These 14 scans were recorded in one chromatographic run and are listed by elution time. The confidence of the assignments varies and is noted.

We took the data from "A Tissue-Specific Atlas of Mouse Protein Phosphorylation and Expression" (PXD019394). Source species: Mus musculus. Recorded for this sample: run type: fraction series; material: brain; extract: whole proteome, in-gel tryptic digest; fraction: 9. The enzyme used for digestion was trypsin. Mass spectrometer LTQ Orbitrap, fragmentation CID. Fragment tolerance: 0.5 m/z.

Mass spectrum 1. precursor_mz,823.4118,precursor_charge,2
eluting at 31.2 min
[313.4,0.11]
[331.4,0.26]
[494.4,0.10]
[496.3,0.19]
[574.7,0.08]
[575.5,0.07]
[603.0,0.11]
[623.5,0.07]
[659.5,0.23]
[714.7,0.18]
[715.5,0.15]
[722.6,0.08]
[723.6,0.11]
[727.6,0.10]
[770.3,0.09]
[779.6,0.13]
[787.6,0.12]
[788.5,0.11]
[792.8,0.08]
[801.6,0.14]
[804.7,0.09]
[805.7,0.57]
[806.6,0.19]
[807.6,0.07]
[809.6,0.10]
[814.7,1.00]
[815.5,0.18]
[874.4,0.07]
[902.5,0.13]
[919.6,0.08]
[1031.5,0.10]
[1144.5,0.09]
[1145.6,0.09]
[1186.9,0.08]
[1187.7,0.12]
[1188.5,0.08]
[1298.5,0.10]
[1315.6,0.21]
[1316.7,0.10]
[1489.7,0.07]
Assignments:
ion	m/z
y2-H2O	313.4
y2	331.4
y9++	574.7
y10++	603.0
y11++	659.5
y12-H2O++	714.7
y12++	723.6
b7	727.6
y6-H2O	787.6
y6	805.7
y6 M+1	806.6
parent-H2O++	814.7
y7-NH3	902.5
y7	919.6
y10-H2O	1186.9
y10-NH3	1187.7
y10-NH3 M+1	1188.5
b12	1315.6
b12 M+1	1316.7
Sequences that fit:
* LSQIGVENTEEN(deam)RR: very high

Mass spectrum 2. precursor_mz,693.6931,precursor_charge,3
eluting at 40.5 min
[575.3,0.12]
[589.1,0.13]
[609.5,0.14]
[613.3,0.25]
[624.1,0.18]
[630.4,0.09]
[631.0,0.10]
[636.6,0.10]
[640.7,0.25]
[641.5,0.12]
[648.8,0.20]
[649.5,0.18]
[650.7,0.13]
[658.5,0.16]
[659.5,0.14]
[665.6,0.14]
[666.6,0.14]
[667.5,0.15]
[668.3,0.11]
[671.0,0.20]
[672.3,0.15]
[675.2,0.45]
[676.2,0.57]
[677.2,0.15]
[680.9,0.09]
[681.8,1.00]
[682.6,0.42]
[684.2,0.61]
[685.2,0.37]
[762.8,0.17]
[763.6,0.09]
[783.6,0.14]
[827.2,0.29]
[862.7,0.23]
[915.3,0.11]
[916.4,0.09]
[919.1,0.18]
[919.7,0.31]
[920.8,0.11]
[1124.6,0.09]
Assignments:
ion	m/z
y5	609.5
y12++ or b12++	648.8
y15++	827.2
y16++	862.7
y17++	919.1
Sequences that fit:
* QLLAEQVSSHTTSSPLHSR isolated at M+1: moderate

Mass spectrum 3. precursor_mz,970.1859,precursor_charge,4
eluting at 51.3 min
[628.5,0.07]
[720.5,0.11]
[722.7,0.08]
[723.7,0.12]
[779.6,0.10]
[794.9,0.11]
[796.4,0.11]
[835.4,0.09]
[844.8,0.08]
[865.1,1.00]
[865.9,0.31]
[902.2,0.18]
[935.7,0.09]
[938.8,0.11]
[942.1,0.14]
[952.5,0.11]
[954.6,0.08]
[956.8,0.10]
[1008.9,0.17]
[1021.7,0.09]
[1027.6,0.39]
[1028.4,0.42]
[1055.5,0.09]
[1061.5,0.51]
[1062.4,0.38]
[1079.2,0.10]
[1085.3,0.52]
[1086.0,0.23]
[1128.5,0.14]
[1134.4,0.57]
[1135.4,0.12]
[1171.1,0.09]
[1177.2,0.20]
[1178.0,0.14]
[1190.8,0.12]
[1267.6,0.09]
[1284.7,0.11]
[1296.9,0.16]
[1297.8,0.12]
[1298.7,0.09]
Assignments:
ion	m/z
y5	720.5
y12++	722.7
b7	796.4
y24+++	865.1
y29+++	1027.6
b10	1055.5
y30+++	1061.5
y31+++	1085.3
y33+++	1177.2
y22++	1190.8
b12-NH3	1267.6
b12	1284.7
y24++	1296.9
Sequences that fit:
* M(ox)SLEFATGDSTQPN(deam)GGLSHTGTPKPPGVQMDQPC(cam)C(cam)R isolated at M+2: low

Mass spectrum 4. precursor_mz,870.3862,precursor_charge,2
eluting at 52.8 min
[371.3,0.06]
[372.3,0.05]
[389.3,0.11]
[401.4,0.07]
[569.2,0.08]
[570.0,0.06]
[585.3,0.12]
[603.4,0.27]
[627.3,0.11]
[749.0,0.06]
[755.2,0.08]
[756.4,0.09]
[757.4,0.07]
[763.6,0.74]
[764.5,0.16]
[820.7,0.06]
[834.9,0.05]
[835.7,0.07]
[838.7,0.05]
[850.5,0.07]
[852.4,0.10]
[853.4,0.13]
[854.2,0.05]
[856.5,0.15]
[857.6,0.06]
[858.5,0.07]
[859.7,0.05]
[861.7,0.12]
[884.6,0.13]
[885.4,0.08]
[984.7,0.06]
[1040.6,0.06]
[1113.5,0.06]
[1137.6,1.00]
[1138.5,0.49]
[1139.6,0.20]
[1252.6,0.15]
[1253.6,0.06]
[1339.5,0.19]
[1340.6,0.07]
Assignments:
ion	m/z
b3	401.4
y9++	569.2
b5-H2O	585.3
b5	603.4
y4	627.3
y5	756.4
b7	757.4
y12++	763.6
b8	856.5
b8 M+1	857.6
parent-H2O++	861.7
y6	884.6
y6 M+1	885.4
b9	984.7
y8	1040.6
b10	1113.5
y9	1137.6
y9 M+1	1138.5
y10	1252.6
y10 M+1	1253.6
y11	1339.5
y11 M+1	1340.6
Sequences that fit:
* TLWSDPGVQEC(pam)YDR: moderate

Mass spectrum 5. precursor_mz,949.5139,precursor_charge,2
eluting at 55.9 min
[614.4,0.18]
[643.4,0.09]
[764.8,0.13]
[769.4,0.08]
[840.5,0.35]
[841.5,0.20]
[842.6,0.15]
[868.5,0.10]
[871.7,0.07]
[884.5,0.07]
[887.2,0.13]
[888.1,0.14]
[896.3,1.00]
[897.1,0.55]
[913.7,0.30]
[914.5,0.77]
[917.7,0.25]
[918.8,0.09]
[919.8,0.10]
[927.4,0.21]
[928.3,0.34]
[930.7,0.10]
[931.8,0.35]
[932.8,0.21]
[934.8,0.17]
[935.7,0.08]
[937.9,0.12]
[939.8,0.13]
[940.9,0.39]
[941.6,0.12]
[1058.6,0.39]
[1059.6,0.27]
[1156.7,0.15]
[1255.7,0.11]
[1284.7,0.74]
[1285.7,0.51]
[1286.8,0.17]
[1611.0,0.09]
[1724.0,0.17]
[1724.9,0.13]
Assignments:
ion	m/z
b5	614.4
y5	643.4
y13++	764.8
b7	840.5
b7 M+1	841.5
y15++	914.5
b8	927.4
parent-H2O++	940.9
y9	1058.6
y9 M+1	1059.6
b10	1156.7
b11	1255.7
y11	1284.7
y11 M+1	1285.7
b14	1611.0
b15	1724.0
b15 M+1	1724.9
Sequences that fit:
* AIWSRPESTQVQNILR: very high

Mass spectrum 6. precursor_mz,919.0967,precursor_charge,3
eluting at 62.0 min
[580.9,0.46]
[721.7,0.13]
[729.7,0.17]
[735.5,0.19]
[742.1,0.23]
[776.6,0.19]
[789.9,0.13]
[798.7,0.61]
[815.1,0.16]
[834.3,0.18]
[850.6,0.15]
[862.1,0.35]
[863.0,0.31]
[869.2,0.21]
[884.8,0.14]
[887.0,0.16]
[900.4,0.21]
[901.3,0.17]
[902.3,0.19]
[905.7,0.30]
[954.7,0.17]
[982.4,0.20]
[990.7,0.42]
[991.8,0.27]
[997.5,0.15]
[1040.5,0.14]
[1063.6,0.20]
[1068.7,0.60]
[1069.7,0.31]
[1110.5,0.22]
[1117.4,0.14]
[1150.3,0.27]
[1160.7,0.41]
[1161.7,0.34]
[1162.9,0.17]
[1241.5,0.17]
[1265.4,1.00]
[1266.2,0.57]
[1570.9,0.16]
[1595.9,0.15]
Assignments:
ion	m/z
y11++	580.9
b13++	742.1
y7 or b7	776.6
b14++	798.7
b8	905.7
y18++ or b18++	990.7
y10	1063.6
y20++	1068.7
y21++	1150.3
y11	1160.7
y11 M+1	1161.7
y23++	1265.4
y15	1570.9
b14	1595.9
Sequences that fit:
* LIDDYGVEEEPAELPEGTSLTVDNK and a sodium ion in place of a proton (+21.982 Da), position not fixed by the fragments: low

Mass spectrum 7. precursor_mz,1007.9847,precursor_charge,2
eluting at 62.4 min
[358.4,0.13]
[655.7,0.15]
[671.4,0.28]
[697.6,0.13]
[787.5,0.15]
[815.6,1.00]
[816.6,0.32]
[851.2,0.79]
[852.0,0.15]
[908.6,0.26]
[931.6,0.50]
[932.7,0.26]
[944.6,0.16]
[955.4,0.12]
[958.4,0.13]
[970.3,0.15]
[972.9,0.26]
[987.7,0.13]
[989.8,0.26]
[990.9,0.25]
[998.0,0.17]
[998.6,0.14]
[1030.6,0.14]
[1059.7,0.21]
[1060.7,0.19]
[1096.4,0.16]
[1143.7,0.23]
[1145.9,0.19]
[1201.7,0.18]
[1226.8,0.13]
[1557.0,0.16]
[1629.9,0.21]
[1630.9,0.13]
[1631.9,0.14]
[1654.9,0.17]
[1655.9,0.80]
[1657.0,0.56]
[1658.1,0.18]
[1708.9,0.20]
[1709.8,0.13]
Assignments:
ion	m/z
y5	671.4
y15++	815.6
y16++	851.2
y17++	908.6
y7	931.6
y7 M+1	932.7
y18++	958.4
parent-H2O++	998.6
y8	1030.6
y9	1143.7
y15	1629.9
y15 M+1	1630.9
b17	1708.9
b17 M+1	1709.8
Sequences that fit:
* VVDAPGGGSMLVMEHLDMR isolated at M+1: very high

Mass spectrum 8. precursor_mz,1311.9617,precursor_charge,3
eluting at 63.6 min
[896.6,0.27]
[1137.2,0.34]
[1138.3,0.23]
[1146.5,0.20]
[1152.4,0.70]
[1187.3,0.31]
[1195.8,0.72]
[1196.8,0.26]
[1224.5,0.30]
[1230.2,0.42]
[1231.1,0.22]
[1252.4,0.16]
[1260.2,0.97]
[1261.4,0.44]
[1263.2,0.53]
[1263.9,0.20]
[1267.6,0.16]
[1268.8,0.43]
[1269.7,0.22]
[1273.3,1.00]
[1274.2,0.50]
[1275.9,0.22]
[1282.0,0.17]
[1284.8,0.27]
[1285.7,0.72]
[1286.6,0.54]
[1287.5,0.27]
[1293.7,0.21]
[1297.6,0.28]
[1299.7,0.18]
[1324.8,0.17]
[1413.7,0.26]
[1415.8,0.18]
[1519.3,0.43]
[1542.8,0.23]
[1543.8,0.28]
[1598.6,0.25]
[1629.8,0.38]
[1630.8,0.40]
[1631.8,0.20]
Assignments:
ion	m/z
y8	896.6
b20++	1146.5
y19++	1152.4
b21-H2O++	1187.3
b32+++	1230.2
b33+++	1263.2
y11-H2O or y33-H2O+++	1267.6
y33+++	1273.3
y11	1285.7
y11 M+1	1286.6
b12	1297.6
b23++	1324.8
y12	1413.7
b26++	1519.3
y13	1542.8
Sequences that fit:
* DLARPGEITQSQ(deam)AFDFEFTHVEKPYESYTGQNVK isolated at M+1: very low
* DLARPGEITQ(deam)SQAFDFEFTHVEKPYESYTGQNVK isolated at M+1: very low
* DLARPGEITQSQAFDFEFTHVEKPYESYTGQNVK isolated at M+2: very low
Either deamidation, or the instrument picked a heavier isotope.

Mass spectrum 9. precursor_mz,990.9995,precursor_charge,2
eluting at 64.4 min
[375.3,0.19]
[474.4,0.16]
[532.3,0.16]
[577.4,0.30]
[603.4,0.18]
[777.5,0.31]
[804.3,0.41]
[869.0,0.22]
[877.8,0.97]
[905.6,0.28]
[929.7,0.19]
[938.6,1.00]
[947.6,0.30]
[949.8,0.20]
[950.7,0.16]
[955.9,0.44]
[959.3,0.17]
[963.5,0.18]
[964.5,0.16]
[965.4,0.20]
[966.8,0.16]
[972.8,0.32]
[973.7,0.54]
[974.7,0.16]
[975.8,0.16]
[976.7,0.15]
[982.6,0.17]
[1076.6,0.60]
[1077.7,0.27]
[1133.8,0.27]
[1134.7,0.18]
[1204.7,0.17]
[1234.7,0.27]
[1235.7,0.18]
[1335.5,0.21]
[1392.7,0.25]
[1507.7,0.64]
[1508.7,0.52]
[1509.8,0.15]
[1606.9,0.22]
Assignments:
ion	m/z
b3	375.3
b4	474.4
y5	577.4
y7	777.5
y16++	804.3
y17++	877.8
b9	905.6
y9-H2O	929.7
y9	947.6
y10	1076.6
y10 M+1	1077.7
y11	1133.8
y11 M+1	1134.7
b12	1204.7
y12	1234.7
y12 M+1	1235.7
y14	1392.7
y15	1507.7
y15 M+1	1508.7
y16	1606.9
Sequences that fit:
* NIFVN(deam)GTTGEGLSLSVSER: very high

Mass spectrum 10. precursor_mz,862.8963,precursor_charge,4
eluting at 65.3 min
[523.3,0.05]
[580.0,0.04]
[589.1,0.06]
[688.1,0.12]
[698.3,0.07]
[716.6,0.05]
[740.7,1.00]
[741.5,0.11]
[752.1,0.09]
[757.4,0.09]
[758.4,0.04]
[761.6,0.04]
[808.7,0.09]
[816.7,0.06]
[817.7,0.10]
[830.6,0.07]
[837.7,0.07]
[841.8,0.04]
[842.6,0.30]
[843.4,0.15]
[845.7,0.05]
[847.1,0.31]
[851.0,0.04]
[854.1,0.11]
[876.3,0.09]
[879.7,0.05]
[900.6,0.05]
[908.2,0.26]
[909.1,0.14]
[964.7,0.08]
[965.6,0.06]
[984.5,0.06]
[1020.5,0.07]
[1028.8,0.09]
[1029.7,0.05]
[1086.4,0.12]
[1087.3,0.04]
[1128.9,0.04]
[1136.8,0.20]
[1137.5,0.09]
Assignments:
ion	m/z
y6	757.4
y6 M+1	758.4
b14++ or b21+++	817.7
y14++	879.7
y15++	908.2
y16++	964.7
y17++	1028.8
y18++ or b28-H2O+++	1086.4
y19++	1136.8
Sequences that fit:
* EGSSHN(deam)WQHITDQIGM(ox)FC(cam)FTGLKPEQVER: very low
* EGSSHNWQHITDQ(deam)IGM(ox)FC(cam)FTGLKPEQVER: very low
* EGSSHNWQ(deam)HITDQIGM(ox)FC(cam)FTGLKPEQVER: very low
* EGSSHNWQHITDQIGM(ox)FC(cam)FTGLKPEQ(deam)VER: very low
Localization is not certain.

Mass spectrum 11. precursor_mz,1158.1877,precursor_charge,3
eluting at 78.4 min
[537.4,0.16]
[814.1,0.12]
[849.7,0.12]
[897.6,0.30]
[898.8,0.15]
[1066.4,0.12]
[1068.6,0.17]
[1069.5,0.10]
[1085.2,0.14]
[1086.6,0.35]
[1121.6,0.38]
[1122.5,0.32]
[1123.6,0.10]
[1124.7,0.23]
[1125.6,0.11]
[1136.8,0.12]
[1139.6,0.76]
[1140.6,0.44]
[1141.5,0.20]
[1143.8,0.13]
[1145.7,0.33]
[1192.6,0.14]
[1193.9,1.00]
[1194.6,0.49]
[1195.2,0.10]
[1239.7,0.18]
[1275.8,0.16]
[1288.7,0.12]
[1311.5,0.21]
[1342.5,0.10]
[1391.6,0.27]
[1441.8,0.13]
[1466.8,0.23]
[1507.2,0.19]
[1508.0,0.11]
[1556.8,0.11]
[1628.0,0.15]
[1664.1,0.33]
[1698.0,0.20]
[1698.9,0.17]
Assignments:
ion	m/z
y4	537.4
y14++	814.1
y15++	849.7
y7	897.6
y16++	898.8
b9-H2O	1068.6
b9-H2O M+1	1069.5
b9	1086.6
y9	1124.7
y9 M+1	1125.6
b10-H2O	1139.6
b10-H2O M+1	1140.6
y22++	1193.9
y10	1239.7
y23++	1275.8
b24++	1288.7
y24++	1311.5
y26++	1441.8
y13	1466.8
y27++	1507.2
y28++	1556.8
b30++	1664.1
y15	1698.0
y15 M+1	1698.9
Sequences that fit:
* SSWVMTC(cam)AYAPSGN(deam)YVAC(cam)GGLDNIC(cam)SIYNLK: moderate

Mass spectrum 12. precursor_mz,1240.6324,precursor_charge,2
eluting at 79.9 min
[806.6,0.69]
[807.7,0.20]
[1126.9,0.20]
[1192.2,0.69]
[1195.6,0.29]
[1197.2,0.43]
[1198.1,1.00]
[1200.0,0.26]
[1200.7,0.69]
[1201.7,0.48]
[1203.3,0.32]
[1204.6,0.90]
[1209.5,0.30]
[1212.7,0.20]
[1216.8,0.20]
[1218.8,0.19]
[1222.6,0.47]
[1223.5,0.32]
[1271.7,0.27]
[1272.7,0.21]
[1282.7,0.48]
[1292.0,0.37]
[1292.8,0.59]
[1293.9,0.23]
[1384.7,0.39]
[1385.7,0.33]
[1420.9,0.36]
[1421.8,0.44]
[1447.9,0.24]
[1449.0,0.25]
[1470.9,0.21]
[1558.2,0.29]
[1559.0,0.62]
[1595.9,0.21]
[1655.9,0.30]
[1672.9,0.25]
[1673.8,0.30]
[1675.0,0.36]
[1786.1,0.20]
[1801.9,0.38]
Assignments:
ion	m/z
y6	806.6
y6 M+1	807.7
y18++	1126.9
y12	1447.9
y12 M+1	1449.0
b13	1559.0
b14-H2O	1655.9
b14	1673.8
Sequences that fit:
* NIFIYHEDGKEIVDWFNALR isolated at M+1: very low

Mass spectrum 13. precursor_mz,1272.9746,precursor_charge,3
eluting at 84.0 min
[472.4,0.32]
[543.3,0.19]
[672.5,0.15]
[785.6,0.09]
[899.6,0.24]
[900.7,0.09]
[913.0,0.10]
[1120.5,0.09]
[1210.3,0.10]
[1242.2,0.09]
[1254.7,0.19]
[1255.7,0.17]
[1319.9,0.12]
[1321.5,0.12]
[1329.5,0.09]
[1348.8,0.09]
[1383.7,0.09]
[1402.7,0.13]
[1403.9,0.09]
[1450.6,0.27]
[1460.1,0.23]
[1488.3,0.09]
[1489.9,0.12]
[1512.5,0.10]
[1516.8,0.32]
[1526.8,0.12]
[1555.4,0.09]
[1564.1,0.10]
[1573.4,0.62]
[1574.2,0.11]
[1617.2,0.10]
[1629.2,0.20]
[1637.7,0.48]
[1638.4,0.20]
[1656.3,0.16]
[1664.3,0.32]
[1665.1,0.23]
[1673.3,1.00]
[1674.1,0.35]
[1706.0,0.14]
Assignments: no ion series assigned
Sequences that fit: unknown

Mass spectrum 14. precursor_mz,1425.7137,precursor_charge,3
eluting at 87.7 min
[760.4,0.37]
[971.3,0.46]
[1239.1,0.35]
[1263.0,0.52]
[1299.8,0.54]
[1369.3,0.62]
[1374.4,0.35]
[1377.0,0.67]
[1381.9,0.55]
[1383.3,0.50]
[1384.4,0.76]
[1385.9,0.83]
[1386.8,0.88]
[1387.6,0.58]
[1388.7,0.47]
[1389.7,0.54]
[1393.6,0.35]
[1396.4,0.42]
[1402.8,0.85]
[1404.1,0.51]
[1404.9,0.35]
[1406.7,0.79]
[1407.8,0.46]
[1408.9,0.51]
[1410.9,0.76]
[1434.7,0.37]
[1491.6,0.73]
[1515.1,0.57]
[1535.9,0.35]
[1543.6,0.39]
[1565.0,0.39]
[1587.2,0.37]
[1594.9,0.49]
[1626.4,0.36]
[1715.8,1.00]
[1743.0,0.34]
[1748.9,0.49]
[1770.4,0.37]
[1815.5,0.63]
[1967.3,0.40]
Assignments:
ion	m/z
y8	760.4
y19++	971.3
y24++	1263.0
y26++	1377.0
b13	1406.7
b13 M+1	1407.8
y14	1410.9
y28++	1491.6
y29++	1565.0
b29++	1587.2
y31++	1715.8
b16	1748.9
y33++	1815.5
Sequences that fit:
* TADGGQISLDWFDNNNSAYYVDASTRPTILLLPGLTGTSK isolated at M+3: moderate
* TADGGQISLDWFDNNN(deam)SAYYVDASTRPTILLLPGLTGTSK isolated at M+2: very low
Either deamidation, or the instrument picked a heavier isotope.